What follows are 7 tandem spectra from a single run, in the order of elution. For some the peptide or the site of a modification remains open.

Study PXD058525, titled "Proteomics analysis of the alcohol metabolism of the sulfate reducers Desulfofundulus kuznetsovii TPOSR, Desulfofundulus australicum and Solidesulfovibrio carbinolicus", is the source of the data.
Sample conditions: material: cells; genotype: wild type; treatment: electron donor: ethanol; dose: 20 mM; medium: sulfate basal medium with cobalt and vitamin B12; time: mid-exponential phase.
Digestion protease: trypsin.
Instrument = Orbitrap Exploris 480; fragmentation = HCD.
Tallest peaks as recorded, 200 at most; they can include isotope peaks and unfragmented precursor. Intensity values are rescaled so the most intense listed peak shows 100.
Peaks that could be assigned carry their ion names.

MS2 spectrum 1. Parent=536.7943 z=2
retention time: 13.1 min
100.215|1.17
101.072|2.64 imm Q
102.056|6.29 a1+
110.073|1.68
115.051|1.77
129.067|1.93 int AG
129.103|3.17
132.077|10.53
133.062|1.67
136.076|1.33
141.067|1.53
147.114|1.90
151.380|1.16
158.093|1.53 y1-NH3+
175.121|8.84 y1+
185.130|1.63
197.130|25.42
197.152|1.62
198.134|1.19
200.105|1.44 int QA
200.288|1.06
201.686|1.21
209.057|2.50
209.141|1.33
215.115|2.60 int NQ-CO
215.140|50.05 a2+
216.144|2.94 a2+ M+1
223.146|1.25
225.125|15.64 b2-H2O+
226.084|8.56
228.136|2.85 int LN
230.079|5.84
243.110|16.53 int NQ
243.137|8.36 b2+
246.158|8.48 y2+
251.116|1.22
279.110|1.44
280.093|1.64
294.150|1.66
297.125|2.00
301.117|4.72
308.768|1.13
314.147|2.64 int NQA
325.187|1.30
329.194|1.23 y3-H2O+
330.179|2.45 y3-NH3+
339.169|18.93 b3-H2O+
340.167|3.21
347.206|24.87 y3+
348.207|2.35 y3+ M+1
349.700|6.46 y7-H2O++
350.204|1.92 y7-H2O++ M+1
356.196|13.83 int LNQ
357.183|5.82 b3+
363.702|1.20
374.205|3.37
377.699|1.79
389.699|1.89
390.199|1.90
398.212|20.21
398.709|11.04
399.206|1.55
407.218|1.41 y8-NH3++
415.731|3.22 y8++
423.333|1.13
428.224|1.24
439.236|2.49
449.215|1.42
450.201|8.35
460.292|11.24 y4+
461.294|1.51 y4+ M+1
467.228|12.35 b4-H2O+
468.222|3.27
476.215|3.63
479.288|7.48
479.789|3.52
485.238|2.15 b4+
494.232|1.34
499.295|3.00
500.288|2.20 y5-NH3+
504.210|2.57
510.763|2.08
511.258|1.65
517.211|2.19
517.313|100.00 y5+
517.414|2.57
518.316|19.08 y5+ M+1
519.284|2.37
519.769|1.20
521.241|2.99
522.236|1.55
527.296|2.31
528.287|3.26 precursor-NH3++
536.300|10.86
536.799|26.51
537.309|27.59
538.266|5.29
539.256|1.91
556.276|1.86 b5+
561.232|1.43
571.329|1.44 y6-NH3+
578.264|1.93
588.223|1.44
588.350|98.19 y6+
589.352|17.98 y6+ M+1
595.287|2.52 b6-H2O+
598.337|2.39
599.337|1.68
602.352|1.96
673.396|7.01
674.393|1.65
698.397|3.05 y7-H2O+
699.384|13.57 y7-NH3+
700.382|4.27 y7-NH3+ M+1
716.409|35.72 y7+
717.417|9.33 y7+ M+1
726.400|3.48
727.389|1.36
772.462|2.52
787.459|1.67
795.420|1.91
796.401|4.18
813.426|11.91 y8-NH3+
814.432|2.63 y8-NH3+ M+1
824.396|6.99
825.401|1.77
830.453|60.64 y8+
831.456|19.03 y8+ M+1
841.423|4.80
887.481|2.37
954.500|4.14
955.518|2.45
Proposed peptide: ELNQAGLTAR
Confidence in the match: 99%
Elemental formula: C44H77N15O16
Matched intensity: 67%
Precursor neutral mass: 1071.574 Da
Order not shown by the fragments: E1-L2

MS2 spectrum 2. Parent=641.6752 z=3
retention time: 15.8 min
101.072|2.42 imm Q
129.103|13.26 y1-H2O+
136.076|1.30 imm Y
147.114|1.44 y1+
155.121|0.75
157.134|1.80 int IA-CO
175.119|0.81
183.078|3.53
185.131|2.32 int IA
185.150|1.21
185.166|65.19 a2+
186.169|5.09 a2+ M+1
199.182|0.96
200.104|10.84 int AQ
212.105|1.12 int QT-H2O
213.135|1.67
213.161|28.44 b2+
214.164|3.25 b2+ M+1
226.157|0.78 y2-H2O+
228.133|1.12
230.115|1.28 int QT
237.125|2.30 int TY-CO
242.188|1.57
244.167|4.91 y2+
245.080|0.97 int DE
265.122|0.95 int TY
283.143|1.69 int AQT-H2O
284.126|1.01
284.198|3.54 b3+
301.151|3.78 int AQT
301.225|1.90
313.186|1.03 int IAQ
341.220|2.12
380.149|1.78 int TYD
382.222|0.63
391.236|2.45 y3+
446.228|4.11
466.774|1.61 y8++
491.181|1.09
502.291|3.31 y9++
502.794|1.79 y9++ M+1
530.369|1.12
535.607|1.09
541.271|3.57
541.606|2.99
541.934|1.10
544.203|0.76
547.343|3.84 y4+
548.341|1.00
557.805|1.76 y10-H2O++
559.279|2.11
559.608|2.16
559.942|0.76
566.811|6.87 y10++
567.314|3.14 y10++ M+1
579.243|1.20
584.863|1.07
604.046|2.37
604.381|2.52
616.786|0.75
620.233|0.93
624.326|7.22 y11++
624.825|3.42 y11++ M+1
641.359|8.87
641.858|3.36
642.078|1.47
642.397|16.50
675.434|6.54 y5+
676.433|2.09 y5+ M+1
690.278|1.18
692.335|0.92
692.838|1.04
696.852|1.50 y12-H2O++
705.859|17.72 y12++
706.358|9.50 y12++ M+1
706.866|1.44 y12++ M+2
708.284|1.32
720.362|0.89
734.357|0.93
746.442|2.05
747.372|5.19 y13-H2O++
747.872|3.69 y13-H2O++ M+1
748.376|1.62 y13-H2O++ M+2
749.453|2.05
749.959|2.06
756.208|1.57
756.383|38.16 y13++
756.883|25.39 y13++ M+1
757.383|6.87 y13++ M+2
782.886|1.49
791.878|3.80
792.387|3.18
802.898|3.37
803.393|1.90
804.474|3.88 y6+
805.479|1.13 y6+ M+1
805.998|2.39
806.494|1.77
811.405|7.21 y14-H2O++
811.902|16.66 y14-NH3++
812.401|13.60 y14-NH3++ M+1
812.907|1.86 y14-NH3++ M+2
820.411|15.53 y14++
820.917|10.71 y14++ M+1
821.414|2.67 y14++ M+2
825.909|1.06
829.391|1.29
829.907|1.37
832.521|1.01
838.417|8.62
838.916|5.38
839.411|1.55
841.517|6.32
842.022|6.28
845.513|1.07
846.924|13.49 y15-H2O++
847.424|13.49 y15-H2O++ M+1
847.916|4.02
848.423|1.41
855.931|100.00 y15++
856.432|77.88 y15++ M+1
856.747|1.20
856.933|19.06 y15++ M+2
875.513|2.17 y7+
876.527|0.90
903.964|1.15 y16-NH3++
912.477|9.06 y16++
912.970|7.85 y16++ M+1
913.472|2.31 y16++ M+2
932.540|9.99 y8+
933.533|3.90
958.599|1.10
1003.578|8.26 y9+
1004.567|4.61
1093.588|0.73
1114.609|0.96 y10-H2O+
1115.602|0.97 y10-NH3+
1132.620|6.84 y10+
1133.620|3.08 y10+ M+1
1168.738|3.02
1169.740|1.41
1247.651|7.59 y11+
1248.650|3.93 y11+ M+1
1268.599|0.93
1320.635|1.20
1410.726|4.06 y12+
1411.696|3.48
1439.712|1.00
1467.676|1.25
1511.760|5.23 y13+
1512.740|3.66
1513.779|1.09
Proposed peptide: VIAQTYDEAGAEKRFPK
Confidence in the match: 99%
Elemental formula: C86H135N23O27
Matched intensity: 79%
Precursor neutral mass: 1922.004 Da
Order not shown by the fragments: none

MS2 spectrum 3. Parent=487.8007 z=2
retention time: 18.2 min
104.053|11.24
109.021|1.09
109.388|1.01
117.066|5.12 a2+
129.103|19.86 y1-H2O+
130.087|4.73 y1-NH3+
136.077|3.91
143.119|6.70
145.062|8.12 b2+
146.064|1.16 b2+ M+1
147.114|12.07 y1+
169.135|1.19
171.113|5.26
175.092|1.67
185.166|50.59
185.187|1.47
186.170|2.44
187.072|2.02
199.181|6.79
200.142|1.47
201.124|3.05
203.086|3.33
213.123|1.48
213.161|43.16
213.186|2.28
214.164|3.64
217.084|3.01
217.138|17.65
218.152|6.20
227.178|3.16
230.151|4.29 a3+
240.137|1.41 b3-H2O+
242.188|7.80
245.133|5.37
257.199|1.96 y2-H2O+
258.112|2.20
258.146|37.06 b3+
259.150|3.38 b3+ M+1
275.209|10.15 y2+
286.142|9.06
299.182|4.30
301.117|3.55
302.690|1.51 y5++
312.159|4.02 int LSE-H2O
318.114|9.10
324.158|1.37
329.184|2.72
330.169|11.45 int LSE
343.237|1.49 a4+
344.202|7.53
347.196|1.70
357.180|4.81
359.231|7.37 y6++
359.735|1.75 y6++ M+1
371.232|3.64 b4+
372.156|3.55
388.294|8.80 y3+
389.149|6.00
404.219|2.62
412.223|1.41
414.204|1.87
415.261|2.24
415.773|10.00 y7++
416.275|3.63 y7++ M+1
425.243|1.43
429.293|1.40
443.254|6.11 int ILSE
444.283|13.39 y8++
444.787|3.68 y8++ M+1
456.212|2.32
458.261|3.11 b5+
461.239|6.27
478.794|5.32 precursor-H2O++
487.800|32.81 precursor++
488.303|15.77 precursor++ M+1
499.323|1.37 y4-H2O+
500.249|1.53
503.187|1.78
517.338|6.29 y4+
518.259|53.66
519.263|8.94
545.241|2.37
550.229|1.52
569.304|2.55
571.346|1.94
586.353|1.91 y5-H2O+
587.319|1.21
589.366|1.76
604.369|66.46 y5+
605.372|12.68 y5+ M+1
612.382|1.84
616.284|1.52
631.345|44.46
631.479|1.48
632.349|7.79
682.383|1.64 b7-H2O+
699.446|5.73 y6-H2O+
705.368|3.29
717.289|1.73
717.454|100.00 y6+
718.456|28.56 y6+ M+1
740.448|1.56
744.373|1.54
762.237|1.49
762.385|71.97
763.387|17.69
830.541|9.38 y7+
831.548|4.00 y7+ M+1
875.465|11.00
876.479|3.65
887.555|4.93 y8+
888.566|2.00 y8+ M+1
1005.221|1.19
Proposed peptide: SGILSELKK
Confidence in the match: 99%
Elemental formula: C43H79N11O14
Matched intensity: 48%
Precursor neutral mass: 973.587 Da
Order not shown by the fragments: none
Looks chimeric with: VLMIGGGEAK, charge 2, m/z 487.77; its peaks: 213.16 -> b2+, 218.15 -> y2+, 344.20 -> b3+, 347.20 -> y3+, 404.22 -> y4+, 461.24 -> y5+, 518.26 -> y6+, 631.35 -> y7+, 762.39 -> y8+, 875.47 -> y9+

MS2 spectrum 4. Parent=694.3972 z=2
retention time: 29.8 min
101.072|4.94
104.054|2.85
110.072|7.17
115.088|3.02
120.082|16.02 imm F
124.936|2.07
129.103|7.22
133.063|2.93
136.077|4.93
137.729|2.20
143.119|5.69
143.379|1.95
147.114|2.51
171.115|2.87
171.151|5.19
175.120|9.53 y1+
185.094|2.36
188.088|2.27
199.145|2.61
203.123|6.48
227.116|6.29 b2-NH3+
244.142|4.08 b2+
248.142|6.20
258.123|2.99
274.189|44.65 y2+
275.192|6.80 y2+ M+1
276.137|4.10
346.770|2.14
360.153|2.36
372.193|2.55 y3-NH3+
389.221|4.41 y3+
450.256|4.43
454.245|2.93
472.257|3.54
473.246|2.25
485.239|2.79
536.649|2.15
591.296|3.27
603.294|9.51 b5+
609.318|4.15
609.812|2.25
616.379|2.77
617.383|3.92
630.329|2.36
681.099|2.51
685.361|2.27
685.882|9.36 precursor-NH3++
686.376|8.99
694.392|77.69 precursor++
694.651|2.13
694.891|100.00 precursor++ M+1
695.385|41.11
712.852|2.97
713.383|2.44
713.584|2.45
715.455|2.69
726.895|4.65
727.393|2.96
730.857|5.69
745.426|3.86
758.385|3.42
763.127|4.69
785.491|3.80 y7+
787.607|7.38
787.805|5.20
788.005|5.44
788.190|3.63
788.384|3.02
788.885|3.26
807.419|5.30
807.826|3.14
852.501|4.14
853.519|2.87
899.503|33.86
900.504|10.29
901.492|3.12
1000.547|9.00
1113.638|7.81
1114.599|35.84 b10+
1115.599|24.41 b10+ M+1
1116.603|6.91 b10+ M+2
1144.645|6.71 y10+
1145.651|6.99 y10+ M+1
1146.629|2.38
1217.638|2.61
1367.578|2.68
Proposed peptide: SRPFDAVLLDVR
Confidence in the match: 90%
Elemental formula: C62H102N18O18
Matched intensity: 53%
Precursor neutral mass: 1386.780 Da
Order not shown by the fragments: S1-R2, P3-D5, A6-L9

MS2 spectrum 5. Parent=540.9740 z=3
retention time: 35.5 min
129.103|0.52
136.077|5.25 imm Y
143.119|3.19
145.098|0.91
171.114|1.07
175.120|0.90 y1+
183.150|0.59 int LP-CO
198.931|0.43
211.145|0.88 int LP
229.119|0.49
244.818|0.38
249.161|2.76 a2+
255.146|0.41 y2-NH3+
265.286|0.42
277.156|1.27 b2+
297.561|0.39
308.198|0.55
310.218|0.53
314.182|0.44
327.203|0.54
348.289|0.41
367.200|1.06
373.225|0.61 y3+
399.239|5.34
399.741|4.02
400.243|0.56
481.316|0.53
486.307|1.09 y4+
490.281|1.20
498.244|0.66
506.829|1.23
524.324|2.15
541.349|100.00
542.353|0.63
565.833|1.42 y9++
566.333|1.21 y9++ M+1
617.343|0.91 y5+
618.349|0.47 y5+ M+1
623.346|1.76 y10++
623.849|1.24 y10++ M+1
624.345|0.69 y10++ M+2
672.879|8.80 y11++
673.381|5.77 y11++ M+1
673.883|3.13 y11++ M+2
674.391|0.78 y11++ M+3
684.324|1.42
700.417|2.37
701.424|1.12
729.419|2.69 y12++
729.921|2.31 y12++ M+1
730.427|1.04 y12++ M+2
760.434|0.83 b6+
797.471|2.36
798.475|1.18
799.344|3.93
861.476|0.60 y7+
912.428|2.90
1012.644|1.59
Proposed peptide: YLVDRLPFMITPR
Confidence in the match: 99%
Elemental formula: C76H121N19O18S
Matched intensity: 25%
Precursor neutral mass: 1619.900 Da
Order not shown by the fragments: R5-L6, P7-F8, T11-P12

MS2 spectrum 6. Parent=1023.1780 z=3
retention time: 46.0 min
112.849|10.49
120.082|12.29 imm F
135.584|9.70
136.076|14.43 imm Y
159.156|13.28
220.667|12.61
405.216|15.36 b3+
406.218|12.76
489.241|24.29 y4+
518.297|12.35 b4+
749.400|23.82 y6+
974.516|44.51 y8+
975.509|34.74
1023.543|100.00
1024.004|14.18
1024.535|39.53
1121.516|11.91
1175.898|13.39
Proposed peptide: LYQIYNLNPNWILDGEM[Oxidation]PQFLGEQR
Confidence in the match: 60%
Precursor neutral mass: 3066.512 Da

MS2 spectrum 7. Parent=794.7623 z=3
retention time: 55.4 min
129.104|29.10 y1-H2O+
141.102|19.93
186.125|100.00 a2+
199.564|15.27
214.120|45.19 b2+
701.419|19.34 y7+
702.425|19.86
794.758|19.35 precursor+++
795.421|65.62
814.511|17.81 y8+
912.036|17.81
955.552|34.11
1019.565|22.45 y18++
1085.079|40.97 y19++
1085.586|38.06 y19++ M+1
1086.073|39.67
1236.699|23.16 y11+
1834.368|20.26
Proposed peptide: NVMESIMLDIMYKLPSLTGVK
Confidence in the match: 90%
Elemental formula: C106H180N24O31S3
Matched intensity: 60%
Precursor neutral mass: 2381.265 Da
Order not shown by the fragments: N1-V2, E4-I10, M11-K13, P15-K21